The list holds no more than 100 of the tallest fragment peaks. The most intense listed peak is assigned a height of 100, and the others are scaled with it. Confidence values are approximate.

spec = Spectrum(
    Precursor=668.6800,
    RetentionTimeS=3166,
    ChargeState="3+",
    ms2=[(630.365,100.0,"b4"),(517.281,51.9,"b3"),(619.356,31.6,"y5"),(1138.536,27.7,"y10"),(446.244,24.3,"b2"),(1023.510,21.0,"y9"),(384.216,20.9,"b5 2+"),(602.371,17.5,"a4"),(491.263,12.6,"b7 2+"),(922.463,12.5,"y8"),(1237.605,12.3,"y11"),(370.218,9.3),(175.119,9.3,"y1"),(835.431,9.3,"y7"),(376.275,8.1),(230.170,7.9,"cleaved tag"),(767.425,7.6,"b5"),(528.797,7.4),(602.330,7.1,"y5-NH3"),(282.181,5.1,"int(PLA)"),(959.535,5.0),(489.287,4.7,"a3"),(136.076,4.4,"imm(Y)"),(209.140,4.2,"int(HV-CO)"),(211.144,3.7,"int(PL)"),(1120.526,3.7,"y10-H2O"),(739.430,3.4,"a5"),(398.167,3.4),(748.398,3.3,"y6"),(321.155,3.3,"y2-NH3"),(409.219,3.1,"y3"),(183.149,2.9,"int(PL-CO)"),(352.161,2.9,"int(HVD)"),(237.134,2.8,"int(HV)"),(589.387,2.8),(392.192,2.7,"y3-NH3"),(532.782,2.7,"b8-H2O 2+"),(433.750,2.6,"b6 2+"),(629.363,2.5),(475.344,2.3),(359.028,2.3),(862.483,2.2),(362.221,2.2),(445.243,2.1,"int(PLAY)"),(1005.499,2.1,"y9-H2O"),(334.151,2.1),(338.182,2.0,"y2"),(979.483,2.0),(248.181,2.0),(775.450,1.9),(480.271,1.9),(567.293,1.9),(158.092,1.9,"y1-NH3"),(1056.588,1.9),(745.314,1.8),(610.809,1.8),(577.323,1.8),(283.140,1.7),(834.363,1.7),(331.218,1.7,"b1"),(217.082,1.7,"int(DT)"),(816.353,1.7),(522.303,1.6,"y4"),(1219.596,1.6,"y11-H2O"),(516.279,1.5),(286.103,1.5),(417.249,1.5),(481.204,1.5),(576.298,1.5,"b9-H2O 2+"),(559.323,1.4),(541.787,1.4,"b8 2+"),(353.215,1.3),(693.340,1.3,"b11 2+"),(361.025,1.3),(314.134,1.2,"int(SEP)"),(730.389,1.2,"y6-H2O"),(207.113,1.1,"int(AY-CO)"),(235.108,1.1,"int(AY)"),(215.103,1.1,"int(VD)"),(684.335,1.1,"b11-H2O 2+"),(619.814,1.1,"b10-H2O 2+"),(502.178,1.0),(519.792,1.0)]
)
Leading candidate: [+229.1629]-TDALHVDTSSEPLAYR
Reliability: near certain, 99%
Mods: a TMT 6/10/11-plex tag on the N-terminus | Chemical formula: C84[13C]4H139N22[15N]O30 | Error: +0.9 ppm | Intensity explained: 84% | Backbone bonds with an ion: 15 of 15 | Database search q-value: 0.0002

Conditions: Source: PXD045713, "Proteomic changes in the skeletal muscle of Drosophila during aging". Sample origin: Drosophila melanogaster. Sample conditions: run type: fraction series; strain: w1118; material: thorax (skeletal muscle), male; mixed conditions: age 1 week and 8 weeks; fraction: 8. The digest was prepared with trypsin. Fragment spectra were generated by HCD and measured on Orbitrap Fusion.